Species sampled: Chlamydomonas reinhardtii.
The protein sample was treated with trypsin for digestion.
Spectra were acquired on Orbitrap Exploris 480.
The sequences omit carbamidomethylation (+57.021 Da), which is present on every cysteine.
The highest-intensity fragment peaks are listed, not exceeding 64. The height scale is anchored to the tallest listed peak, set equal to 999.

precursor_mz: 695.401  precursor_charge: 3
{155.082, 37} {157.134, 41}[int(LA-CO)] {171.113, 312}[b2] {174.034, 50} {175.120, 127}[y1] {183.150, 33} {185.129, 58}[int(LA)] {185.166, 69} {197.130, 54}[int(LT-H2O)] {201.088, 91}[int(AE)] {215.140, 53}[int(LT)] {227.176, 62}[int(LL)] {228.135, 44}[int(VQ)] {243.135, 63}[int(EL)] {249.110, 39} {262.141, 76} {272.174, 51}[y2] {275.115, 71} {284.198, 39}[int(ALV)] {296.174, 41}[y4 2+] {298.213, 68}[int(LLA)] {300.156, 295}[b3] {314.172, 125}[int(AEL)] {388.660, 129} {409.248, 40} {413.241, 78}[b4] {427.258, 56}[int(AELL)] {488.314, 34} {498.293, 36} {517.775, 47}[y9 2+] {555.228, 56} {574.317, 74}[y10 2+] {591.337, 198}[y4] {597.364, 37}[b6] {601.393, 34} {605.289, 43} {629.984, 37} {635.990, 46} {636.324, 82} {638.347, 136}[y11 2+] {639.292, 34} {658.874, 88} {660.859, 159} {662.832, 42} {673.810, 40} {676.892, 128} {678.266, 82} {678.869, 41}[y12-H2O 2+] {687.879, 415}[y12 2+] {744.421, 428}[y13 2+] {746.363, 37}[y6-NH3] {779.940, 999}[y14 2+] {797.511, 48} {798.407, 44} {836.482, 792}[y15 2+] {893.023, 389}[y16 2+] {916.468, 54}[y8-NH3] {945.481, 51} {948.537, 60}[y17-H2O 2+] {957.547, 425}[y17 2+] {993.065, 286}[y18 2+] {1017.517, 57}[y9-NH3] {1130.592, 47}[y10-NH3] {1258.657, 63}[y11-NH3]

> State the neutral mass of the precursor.
2083.181 Da [(m/z − 1.00728) × 3].

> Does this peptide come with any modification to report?
No modifications to list.

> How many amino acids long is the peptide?
19 residues in total.

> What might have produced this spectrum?
VAELLALVQLTGLGDRYPR - high, 99%

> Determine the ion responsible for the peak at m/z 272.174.
Peak at m/z 272.174, assigned y2: the last 2 residues (PR), charge 1+.